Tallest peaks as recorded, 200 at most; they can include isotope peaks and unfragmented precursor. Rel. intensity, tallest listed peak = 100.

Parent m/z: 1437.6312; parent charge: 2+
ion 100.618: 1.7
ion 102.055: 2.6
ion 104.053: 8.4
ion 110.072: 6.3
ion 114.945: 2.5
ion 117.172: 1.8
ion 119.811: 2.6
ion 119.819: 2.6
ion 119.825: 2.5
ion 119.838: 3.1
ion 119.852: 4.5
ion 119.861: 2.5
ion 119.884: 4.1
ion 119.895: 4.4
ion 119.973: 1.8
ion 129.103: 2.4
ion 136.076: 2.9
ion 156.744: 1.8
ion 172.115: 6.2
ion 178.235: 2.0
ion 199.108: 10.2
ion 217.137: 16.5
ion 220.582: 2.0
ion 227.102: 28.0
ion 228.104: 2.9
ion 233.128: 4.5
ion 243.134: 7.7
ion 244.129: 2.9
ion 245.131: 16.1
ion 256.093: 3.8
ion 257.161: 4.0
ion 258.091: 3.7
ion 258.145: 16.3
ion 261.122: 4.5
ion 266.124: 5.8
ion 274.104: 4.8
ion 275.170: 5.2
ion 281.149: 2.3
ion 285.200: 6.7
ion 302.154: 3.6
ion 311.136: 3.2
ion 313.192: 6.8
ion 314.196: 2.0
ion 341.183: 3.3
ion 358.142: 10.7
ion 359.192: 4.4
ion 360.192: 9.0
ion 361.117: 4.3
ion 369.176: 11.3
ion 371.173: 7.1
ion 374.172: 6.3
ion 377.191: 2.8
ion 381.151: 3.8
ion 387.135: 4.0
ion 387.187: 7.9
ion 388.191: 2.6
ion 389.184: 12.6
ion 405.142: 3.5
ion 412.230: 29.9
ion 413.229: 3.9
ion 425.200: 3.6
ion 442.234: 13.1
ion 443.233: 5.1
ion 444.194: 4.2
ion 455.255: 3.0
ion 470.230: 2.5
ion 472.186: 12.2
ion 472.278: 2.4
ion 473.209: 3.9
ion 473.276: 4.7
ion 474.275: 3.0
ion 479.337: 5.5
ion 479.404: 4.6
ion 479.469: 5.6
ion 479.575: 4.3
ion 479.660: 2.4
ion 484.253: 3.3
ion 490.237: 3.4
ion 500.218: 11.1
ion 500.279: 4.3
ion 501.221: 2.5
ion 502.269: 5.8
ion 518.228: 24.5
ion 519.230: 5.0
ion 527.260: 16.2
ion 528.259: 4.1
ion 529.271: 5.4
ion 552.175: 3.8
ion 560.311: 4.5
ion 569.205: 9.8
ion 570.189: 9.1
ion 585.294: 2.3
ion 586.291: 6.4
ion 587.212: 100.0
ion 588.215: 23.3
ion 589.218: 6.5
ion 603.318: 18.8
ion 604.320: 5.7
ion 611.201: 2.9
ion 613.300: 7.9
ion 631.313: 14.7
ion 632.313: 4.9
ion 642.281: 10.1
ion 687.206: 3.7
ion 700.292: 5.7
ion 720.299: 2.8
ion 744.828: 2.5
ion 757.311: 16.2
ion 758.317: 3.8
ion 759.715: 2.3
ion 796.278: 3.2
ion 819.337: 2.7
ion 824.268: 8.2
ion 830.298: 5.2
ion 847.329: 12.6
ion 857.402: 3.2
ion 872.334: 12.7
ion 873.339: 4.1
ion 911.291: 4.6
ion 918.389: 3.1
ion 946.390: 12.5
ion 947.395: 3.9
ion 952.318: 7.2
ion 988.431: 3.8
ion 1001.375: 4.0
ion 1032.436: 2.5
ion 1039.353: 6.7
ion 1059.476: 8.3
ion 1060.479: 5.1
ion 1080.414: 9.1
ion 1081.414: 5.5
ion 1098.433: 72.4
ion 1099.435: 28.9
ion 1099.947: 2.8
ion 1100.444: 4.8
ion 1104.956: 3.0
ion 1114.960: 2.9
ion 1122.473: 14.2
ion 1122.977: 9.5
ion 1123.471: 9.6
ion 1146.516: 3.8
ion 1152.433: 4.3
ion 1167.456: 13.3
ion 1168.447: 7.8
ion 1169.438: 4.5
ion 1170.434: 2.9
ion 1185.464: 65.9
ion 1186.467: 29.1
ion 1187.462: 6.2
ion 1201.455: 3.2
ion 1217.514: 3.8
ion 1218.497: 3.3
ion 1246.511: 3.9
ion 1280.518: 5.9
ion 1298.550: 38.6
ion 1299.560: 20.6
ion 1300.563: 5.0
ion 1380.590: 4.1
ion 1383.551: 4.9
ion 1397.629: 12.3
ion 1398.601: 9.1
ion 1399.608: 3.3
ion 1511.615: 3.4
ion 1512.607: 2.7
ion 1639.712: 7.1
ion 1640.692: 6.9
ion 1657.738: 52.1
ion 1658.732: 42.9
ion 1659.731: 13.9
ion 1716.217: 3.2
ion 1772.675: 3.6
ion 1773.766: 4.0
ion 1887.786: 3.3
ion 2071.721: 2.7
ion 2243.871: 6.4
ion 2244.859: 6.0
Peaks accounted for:
imm(E) 102.055
imm(M) 104.053
imm(H) 110.072
y1-H2O 129.103
imm(Y) 136.076
int. PE-CO 199.108
a2 217.137
int. PE 227.102
int. PE isotope 228.104
int. PY-CO 233.128
int. LE 243.134
b2 245.131
int. ESG-H2O 256.093
y2-H2O 257.161
y2-NH3 258.145
int. PY 261.122
int. HQ 266.124
int. ESG 274.104
y2 275.170
int. PEM 358.142
int. PYV 360.192
int. MND 361.117
b3 374.172
int. DHQ 381.151
int. LESG 387.187
int. LESG isotope 388.191
y3 412.230
int. PEMN 472.186
int. PYVL 473.276
int. PYVL isotope 474.275
b5-H2O 500.218
b5-H2O isotope 501.221
b5 518.228
b5 isotope 519.230
y4 527.260
y4 isotope 528.259
int. PYVLS 560.311
int. PEMND 587.212
int. PEMND isotope 588.215
int. PEMND 2nd isotope 589.218
a6 603.318
a6 isotope 604.320
b6-H2O 613.300
b6 631.313
b6 isotope 632.313
y5 642.281
int. PEDDDD 687.206
y6 757.311
y6 isotope 758.317
b8 857.402
y7 872.334
y7 isotope 873.339
b9 988.431
y8 1001.375
y9-H2O 1080.414
y9-H2O isotope 1081.414
y9 1098.433
y9 isotope 1099.435
y9 2nd isotope 1100.444
y19++ 1122.473
y19++ isotope 1122.977
y19++ 2nd isotope 1123.471
y10-H2O 1167.456
y10 1185.464
y10 isotope 1186.467
y10 2nd isotope 1187.462
b11 1217.514
y11-H2O 1280.518
y11 1298.550
y11 isotope 1299.560
y11 2nd isotope 1300.563
y12-NH3 1380.590
y12 1397.629
y14-H2O 1639.712
y14-NH3 1640.692
y14 1657.738
y14 isotope 1658.732
y14 2nd isotope 1659.731
Candidate peptides:
1. MLESGLPEMNDPYVLSPEDDDDHQK: 99%
Precursor error: +3.7 ppm
Matched intensity: 70%
Precursor neutral mass: 2873.248 Da
Residues whose order the peaks leave open: M1-L2, S4-G5, P7-E8, N10-D11, P12-Y13, Q24-K25

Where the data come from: Organism: Homo sapiens. RIME: chromatin immunoprecipitation on beads, overnight on-bead trypsin digestion plus a second 4 h digest, C18 cleanup; Dionex Ultimate 3000 UHPLC with Q Exactive, top-10 DDA HCD. Cleaved with trypsin. Measured on Q Exactive (HCD).